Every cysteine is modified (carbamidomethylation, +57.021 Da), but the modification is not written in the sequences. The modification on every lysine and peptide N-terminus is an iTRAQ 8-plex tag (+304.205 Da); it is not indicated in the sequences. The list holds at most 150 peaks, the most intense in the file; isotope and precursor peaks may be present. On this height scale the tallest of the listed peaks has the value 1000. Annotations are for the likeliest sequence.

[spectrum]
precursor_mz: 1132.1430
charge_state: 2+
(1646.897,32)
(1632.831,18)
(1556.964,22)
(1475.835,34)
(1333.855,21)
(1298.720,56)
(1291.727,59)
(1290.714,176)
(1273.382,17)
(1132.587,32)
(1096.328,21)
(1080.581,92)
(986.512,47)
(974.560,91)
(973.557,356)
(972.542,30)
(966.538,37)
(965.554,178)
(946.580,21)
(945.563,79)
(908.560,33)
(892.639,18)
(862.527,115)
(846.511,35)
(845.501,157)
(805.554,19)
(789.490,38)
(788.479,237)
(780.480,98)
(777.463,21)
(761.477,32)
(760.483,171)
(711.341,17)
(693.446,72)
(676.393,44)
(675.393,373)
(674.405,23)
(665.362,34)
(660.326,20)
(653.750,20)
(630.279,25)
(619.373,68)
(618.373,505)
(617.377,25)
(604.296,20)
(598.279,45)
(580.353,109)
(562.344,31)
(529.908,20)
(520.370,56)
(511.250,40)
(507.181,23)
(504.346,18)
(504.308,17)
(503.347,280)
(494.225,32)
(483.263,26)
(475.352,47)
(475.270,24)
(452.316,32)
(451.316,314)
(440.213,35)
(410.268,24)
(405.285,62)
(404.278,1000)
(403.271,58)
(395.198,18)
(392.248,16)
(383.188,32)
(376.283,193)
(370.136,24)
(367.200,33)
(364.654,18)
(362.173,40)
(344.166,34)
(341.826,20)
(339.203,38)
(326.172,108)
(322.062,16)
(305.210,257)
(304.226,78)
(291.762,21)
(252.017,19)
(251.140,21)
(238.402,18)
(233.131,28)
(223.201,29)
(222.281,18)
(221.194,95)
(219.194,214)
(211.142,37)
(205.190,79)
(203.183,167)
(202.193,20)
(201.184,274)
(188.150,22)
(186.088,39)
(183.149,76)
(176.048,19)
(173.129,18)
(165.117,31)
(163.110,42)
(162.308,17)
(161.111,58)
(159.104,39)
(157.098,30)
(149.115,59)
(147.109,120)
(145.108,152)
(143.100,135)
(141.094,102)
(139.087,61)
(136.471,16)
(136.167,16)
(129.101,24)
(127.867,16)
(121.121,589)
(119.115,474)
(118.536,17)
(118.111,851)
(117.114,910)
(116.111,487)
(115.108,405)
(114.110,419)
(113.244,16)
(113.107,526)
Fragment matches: 451.316 = y1, 580.353 = y2, 693.446 = y3, 780.480 = y4, 965.554 = y7, 1080.581 = y8, 1290.714 = y10, 404.278 = b1, 503.347 = b2, 618.373 = b3, 675.393 = b4, 788.479 = b5, 845.501 = b6, 973.557 = b7, 1298.720 = b10, 562.344 = y2-H2O, 376.283 = a1, 475.352 = a2, 760.483 = a5, 945.563 = a7, 183.149 = internal-PI-CO, 186.088 = internal-GQ, 211.142 = internal-PI, 326.172 = internal-PID, 339.203 = internal-QPI, 383.188 = internal-PIDG, 440.213 = internal-PIDGG, 511.250 = internal-PIDGGA, 305.210 = intact tag, 113.107 = reporter, 114.110 = reporter, 115.108 = reporter, 116.111 = reporter, 117.114 = reporter, 118.111 = reporter, 119.115 = reporter, 121.121 = reporter, 405.285 = b1+i, 452.316 = y1+i, 504.346 = b2+i, 619.373 = b3+i, 676.393 = b4+i, 846.511 = b6+i, 974.560 = b7+i, 1291.727 = y10+i
Possible identities:
#1 VVDGIGQPIDGGASLEK (99%)
Mass error: +1.5 ppm
Intensity explained: 75%
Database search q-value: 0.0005

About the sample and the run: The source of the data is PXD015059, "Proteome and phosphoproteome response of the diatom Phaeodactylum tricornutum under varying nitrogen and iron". Organism(s): Phaeodactylum tricornutum. Digestion was done with trypsin. Tandem mass spectra were obtained on LTQ Orbitrap Velos.